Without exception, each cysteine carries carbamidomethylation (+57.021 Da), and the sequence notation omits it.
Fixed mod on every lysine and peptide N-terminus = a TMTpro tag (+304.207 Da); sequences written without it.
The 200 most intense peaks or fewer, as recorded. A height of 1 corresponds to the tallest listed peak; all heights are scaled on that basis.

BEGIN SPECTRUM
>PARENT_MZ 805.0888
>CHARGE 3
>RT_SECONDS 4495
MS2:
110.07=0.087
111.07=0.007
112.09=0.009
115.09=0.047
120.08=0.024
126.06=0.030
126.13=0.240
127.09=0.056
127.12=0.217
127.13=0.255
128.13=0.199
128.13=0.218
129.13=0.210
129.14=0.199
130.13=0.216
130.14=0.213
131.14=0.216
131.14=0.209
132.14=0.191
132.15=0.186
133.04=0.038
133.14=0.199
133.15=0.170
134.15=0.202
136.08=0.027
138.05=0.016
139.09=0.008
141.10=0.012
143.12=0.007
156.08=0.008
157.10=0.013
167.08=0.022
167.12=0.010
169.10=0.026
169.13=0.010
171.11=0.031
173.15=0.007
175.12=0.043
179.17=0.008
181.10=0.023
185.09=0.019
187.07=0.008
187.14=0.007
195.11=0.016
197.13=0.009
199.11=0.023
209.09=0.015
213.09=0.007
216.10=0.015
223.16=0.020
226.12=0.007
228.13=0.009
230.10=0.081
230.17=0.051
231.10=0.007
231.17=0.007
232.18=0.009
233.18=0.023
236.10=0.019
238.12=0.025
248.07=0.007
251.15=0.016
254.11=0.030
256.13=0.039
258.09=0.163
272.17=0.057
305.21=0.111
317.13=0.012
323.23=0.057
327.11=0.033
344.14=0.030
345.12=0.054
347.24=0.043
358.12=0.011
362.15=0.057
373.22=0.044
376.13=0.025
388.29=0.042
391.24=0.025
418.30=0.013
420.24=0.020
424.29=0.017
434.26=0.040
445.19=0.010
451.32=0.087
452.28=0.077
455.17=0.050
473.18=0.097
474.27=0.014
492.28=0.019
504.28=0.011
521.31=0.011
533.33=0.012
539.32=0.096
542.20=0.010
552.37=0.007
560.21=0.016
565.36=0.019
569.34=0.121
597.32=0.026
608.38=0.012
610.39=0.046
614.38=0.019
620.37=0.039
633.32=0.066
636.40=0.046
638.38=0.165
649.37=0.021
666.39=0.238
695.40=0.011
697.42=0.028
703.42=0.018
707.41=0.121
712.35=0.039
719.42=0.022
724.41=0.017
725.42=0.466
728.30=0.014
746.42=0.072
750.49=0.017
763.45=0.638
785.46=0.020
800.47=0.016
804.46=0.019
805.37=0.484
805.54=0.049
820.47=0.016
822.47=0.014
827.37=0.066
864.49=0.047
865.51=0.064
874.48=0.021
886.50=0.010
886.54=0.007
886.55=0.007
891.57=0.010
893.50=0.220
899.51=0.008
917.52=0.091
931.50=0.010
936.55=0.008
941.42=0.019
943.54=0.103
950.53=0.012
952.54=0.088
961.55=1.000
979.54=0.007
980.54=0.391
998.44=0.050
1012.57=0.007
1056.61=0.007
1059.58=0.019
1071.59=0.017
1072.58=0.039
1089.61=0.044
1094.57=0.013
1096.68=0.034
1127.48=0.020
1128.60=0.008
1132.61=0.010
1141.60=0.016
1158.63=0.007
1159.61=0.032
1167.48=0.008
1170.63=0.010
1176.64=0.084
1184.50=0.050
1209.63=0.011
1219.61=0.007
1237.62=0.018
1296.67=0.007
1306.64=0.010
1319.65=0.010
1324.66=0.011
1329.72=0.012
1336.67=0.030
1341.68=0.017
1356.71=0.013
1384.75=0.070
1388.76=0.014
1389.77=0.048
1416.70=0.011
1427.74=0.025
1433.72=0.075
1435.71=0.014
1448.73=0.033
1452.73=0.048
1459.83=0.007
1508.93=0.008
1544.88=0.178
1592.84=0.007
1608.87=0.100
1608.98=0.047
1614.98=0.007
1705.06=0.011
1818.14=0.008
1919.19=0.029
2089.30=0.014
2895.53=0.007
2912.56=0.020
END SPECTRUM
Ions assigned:
| m/z | ion |
|---|---|
| 175.12 | y(1) |
| 272.17 | y(2) |
| 373.22 | y(3) |
| 569.34 | y(5) |
| 666.39 | y(6) |
| 763.45 | y(7) |
| 864.49 | y(8) |
| 961.55 | y(9) |
| 1089.61 | y(10) |
| 1176.64 | y(11) |
| 1336.67 | y(12) |
| 1433.72 | y(13) |
| 452.28 | b(1) |
| 539.32 | b(2) |
| 638.38 | b(3) |
| 725.42 | b(4) |
| 822.47 | b(5) |
| 893.50 | b(6) |
| 980.54 | b(7) |
| 1237.62 | b(9) |
| 1324.66 | b(10) |
| 228.13 | y(4)-NH3^2+ |
| 649.37 | y(6)-NH3 |
| 746.42 | y(7)-NH3 |
| 943.54 | y(9)-H2O |
| 1071.59 | y(10)-H2O |
| 1072.58 | y(10)-NH3 |
| 1158.63 | y(11)-H2O |
| 1159.61 | y(11)-NH3 |
| 1319.65 | y(12)-NH3 |
| 1416.70 | y(13)-NH3 |
| 521.31 | b(2)-H2O |
| 620.37 | b(3)-H2O |
| 707.41 | b(4)-H2O |
| 1059.58 | b(8)-H2O |
| 1219.61 | b(9)-H2O |
| 1306.64 | b(10)-H2O |
| 424.29 | a(1) |
| 610.39 | a(3) |
| 697.42 | a(4) |
| 865.51 | a(6) |
| 952.54 | a(7) |
| 1209.63 | a(9) |
| 141.10 | internal PA-CO |
| 157.10 | internal SP-CO |
| 167.08 | internal SP-H2O |
| 167.12 | internal PP-CO |
| 169.10 | internal PA |
| 169.13 | internal PV-CO |
| 171.11 | internal PT-CO |
| 181.10 | internal PT-H2O |
| 185.09 | internal SP |
| 195.11 | internal PP |
| 197.13 | internal PV |
| 199.11 | internal PT |
| 216.10 | internal SQ |
| 226.12 | internal QP |
| 230.10 | internal PC-CO |
| 238.12 | internal SPA-H2O |
| 248.07 | internal CS |
| 256.13 | internal SPA |
| 258.09 | internal PC |
| 327.11 | internal SPC-H2O |
| 345.12 | internal SPC |
| 358.12 | internal CSQ-H2O |
| 376.13 | internal CSQ |
| 391.24 | internal PPPV |
| 473.18 | internal PCSQ |
| 492.28 | internal PPPVT |
| 112.09 | imm(R-NH3) |
| 120.08 | imm(F) |
| 133.04 | imm(C(cam)) |
| 305.21 | tag ion |
| 126.13 | tag reporter |
| 127.12 | tag reporter |
| 127.13 | tag reporter |
| 128.13 | tag reporter |
| 128.13 | tag reporter |
| 129.13 | tag reporter |
| 129.14 | tag reporter |
| 130.13 | tag reporter |
| 130.14 | tag reporter |
| 131.14 | tag reporter |
| 131.14 | tag reporter |
| 132.14 | tag reporter |
| 132.15 | tag reporter |
| 133.14 | tag reporter |
| 133.15 | tag reporter |
| 134.15 | tag reporter |
| 231.10 | internal PC-CO M+1 |
Leading candidate: FSVSPASPCSQPTPPPVTPR
Confidence in the match: 0.99
PTMs: only the fixed ones | Elemental formula: C101[13C]7H170N26[15N]2O32S | Share of listed intensity explained: 74% | Cleavages seen: 18 of 19 | Organism: Rattus norvegicus | Stretches of unproven order: P16-V17

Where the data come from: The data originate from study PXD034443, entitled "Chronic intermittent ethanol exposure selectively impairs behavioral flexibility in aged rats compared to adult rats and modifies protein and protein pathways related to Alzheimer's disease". Species sampled: Rattus norvegicus. Experimental condition: material: hippocampus; time: young adult (8 weeks old at start); tmt mix: ethanol gavage and water gavage rats; fraction: 9. The digesting enzyme was trypsin. Measured on Q Exactive HF.